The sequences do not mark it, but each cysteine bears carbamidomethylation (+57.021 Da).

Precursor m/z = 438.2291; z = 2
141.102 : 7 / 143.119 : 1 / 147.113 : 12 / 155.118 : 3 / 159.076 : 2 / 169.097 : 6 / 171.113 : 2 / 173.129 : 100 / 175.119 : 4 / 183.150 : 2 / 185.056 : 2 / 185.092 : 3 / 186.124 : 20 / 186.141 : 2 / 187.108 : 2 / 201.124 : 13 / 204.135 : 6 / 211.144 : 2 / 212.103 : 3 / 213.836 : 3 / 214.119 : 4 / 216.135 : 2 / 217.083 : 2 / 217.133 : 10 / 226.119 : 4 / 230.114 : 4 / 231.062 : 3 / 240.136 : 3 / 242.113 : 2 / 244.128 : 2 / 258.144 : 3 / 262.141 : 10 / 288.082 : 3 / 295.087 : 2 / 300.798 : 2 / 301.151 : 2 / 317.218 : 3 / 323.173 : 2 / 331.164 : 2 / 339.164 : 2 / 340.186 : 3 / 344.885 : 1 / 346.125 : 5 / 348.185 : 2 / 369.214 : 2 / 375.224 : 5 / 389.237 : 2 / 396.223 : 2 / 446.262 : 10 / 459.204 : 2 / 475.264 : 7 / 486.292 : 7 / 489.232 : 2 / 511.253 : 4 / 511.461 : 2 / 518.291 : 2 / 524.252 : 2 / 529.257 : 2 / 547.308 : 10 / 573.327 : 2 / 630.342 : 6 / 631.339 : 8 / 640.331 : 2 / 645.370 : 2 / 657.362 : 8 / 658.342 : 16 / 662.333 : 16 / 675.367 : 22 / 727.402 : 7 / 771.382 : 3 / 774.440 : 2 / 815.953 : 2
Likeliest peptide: NVSEELGK (very strong)
Calculated mass: 874.4396 Da; Mass error: +4.6 ppm; Matched intensity: 18%; Backbone bonds with an ion: 6 of 7; Residues whose order the peaks leave open: N1-V2
Fragment ions: 147.113 is y1, 186.124 is a2, 187.108 is y2-NH3, 204.135 is y2, 214.119 is b2, 301.151 is b3, 317.218 is y3, 446.262 is y4, 662.333 is y6

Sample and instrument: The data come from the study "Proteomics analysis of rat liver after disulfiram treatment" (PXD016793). Sample species: Rattus norvegicus. The sample: strain: Sprague-Dawley; material: liver; treatment: none (standard diet alone); dose: 0 mg/kg body weight; medium: standard diet; time: 12 weeks. The proteins underwent trypsin digestion. Measured on Q Exactive (HCD).